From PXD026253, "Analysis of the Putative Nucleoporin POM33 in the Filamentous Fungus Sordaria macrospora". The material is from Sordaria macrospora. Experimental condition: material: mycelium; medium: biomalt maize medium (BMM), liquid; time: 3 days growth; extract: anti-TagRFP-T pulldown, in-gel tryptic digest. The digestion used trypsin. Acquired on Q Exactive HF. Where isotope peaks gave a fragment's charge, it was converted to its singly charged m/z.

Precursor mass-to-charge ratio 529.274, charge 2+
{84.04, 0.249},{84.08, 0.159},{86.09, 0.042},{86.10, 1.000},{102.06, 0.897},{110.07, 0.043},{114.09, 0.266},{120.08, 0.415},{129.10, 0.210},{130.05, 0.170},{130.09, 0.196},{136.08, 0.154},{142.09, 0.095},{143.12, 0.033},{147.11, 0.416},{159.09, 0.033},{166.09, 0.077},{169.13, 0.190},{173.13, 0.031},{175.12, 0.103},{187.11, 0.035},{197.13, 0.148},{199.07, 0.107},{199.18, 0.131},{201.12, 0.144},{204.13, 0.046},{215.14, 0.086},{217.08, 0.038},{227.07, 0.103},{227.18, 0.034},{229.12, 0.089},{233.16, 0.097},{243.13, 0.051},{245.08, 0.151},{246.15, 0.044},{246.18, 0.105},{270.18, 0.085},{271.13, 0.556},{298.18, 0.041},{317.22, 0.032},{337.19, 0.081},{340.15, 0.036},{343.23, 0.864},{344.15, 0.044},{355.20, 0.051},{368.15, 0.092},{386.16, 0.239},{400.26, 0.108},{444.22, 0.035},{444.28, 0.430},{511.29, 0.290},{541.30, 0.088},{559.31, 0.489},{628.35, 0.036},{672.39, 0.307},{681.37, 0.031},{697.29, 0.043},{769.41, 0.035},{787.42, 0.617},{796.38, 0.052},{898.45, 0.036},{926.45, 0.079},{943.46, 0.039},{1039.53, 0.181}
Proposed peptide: (+27.99)-IEDLDTPVK (prob. 65%)
Precursor neutral mass: 1056.533 Da
Ion assignments:
84.04	Imm-E-H2O
84.08	Imm-K-NH3
86.10	Imm-L/I
102.06	Imm-E
114.09	a1
129.10	y1-H2O
130.09	y1-NH3
142.09	b1
147.11	y1
169.13	internal-PV-CO
197.13	internal-PV
199.07	internal-DT-H2O
201.12	internal-DL-CO
217.08	internal-DT
227.07	internal-ED-H2O
229.12	internal-DL
243.13	a2
245.08	internal-ED
246.18	y2
271.13	b2
298.18	internal-TPV
343.23	y3
344.15	internal-DLD
368.15	b3-H2O
386.16	b3
444.28	y4
541.30	y5-H2O
559.31	y5
672.39	y6
769.41	y7-H2O
787.42	y7
898.45	y8-H2O